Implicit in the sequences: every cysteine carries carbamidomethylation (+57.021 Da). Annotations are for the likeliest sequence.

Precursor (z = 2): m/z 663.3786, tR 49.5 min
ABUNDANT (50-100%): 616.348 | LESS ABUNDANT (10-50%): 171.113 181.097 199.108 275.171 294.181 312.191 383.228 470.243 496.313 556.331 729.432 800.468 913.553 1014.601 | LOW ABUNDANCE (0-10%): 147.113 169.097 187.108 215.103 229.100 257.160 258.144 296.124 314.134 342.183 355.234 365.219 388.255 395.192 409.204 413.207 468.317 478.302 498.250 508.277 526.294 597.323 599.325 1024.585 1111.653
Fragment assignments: y5 (616.35), y7 (800.47), y8 (913.55), y6 (729.43), internal PTLA (383.23), internal PT (199.11), y10^2 (556.33), internal PT-H2O (181.10), y9 (1014.60), internal PT-CO (171.11), internal PTL-H2O (294.18), internal PTLAI (496.31), y2 (275.17), internal PMIQ (470.24), internal PTL (312.19), y3 (388.26), y10 (1111.65), internal IPM (342.18), b2 (215.10), y2-NH3 (258.14), b4-H2O (395.19), internal PM (229.10), b6 (597.32), a2 (187.11), internal DPT-H2O (296.12), b5-H2O (508.28), y2-H2O (257.16), internal DPT (314.13), y1 (147.11), b4 (413.21), y6^2 (365.22), y5-NH3 (599.33)
Ranked matches:
* VDPTLAIPMIQK 0.99
Elemental formula: C60H104N14O17S
Protein match: G-patch domain and KOW motifs-containing protein (GPKOW, Q92917)
Organism: Homo sapiens
Observed mass: 1324.743 Da
Stretches of unproven order: V1-D2, P8-M9

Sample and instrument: Organism: Homo sapiens. Fragmentation used: HCD.